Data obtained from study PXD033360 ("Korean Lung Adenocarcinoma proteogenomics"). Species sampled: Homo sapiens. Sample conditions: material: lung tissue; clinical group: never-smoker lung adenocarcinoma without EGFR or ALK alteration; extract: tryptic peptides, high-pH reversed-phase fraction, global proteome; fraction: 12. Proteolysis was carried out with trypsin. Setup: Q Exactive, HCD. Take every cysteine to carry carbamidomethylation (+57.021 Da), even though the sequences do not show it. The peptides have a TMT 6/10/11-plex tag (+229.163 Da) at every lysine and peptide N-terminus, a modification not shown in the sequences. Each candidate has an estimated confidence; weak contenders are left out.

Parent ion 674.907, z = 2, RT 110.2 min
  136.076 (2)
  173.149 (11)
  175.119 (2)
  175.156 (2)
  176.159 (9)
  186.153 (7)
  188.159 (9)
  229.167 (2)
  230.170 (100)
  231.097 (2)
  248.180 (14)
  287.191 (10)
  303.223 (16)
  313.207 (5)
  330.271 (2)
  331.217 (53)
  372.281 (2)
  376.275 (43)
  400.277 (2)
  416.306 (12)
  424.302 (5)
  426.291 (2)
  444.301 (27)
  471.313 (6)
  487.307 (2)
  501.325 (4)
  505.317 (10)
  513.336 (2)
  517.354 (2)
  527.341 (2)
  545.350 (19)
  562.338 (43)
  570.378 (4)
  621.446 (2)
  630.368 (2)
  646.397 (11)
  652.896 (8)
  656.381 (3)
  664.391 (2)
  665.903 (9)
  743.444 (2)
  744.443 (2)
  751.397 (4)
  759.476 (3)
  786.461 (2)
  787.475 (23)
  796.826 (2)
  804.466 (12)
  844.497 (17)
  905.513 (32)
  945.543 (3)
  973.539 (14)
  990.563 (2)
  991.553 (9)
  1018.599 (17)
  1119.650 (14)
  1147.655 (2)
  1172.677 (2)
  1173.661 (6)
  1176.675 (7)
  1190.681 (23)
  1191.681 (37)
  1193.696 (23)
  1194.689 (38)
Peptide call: TITELGEK
Probability: 99%
Calculated monoisotopic mass: 1347.8015 Da; Explained intensity: 61%; Cleavages seen: 6 of 7; Neutral mass: 1347.799 Da; Order not shown by the fragments: E4-L5
Marked peaks:
- tag ion, 230.170
- int(TE), 231.097
- a1+, 303.223
- b1+, 331.217
- y1+, 376.275
- a2+, 416.306
- b2-H2O+, 426.291
- b2+, 444.301
- y2-H2O+, 487.307
- y2+, 505.317
- a3+, 517.354
- b3-H2O+, 527.341
- b3+, 545.350
- y3+, 562.338
- b4-H2O+, 656.381
- parent-H2O++, 665.903
- a5+, 759.476
- y5-H2O+, 786.461
- b5+, 787.475
- y5+, 804.466
- b6+, 844.497
- y6+, 905.513
- a7+, 945.543
- b7+, 973.539
- y7+, 1018.599